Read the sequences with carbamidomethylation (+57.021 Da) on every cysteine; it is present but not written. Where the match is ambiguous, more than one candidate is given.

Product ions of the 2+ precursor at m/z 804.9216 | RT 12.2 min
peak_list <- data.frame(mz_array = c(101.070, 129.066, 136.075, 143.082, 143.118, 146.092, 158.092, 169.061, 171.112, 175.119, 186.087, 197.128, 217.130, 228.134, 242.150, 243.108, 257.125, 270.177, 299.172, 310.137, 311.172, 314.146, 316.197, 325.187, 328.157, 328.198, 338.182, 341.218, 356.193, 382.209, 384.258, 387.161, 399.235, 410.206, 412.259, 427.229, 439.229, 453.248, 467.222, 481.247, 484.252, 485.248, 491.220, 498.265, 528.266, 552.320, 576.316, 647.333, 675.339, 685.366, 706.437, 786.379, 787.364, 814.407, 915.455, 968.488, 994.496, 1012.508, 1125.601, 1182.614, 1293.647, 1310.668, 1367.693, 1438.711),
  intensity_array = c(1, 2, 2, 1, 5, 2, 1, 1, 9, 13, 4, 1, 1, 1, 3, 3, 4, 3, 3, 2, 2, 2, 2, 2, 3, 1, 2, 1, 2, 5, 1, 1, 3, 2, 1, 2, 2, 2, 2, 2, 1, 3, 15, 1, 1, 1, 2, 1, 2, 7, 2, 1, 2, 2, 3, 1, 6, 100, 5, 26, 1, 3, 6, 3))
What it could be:
1. VAAGQGLPTESLFYR - 99%
Modified residues: none
Monoisotopic mass: 1607.8308 Da
Mass error: -1.3 ppm
Explained intensity: 76%
Bond coverage: 12 of 14
Fragment matches:
1012.508 → y8+
1182.614 → y10+
175.119 → y1+
171.112 → b2+
685.366 → y5+
1367.693 → y12+
143.118 → a2+
1125.601 → y9+
186.087 → internal GQ
257.125 → internal AGQ
242.150 → b3+
915.455 → y7+
299.172 → b4+
243.108 → internal GQG
1310.668 → y11+
485.248 → y3+
399.235 → a5+
314.146 → internal AGQG
410.206 → b5-NH3+
814.407 → y6+
338.182 → y2+
467.222 → b6-NH3+
129.066 → internal AG
427.229 → b5+
356.193 → internal GQGL
136.075 → imm(Y)
675.339 → y12-H2O++
101.070 → imm(Q)
484.252 → b6+
647.333 → y11-NH3++
143.082 → internal AA
158.092 → y1-NH3+
528.266 → internal PTESL
1293.647 → y11-NH3+

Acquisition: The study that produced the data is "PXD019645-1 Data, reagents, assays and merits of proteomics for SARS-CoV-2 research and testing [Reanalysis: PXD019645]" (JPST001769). The digestion used trypsin. Measured on Orbitrap Fusion Lumos.